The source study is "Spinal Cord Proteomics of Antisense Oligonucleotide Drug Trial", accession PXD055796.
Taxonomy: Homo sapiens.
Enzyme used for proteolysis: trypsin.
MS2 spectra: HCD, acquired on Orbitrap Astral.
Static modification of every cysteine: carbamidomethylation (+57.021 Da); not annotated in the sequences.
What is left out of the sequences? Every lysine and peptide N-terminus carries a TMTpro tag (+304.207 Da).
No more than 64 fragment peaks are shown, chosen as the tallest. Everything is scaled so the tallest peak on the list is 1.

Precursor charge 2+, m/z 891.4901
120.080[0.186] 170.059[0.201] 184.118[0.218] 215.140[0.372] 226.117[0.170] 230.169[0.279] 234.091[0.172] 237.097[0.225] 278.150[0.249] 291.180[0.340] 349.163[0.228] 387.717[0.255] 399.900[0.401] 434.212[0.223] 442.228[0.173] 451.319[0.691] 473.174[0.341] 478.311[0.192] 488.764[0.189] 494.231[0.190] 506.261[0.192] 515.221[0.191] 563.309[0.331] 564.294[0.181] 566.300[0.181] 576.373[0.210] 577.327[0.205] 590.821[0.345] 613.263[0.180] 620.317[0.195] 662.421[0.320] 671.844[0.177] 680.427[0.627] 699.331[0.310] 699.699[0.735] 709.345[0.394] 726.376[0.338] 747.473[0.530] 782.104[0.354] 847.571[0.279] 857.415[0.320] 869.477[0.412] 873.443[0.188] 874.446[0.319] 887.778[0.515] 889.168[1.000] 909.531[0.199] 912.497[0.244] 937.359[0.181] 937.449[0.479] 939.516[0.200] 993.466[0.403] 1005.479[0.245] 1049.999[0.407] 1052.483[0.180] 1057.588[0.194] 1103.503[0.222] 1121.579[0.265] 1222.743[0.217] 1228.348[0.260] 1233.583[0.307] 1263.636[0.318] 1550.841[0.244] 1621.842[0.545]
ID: GNSYFMVEVK (fairly high)
Modifications: only the fixed ones
Chemical formula: C69[13C]14H130N14[15N]4O22S
Calculated mass: 1780.9679 Da
Error: -1.3 ppm
Share of listed intensity explained: 12%
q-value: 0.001
Protein match: Beta-Ala-His dipeptidase (CNDP1, Q96KN2)
Location: 245-254
Taxon: Homo sapiens
Observed mass: 1780.966 Da
Stretches of unproven order: G1-S3, M6-V9
Ions assigned:
ion	m/z
imm(F)	120.08
y1	451.32
b3	563.31
b4-NH3	709.35
b4	726.38
b5	873.44
y5	909.53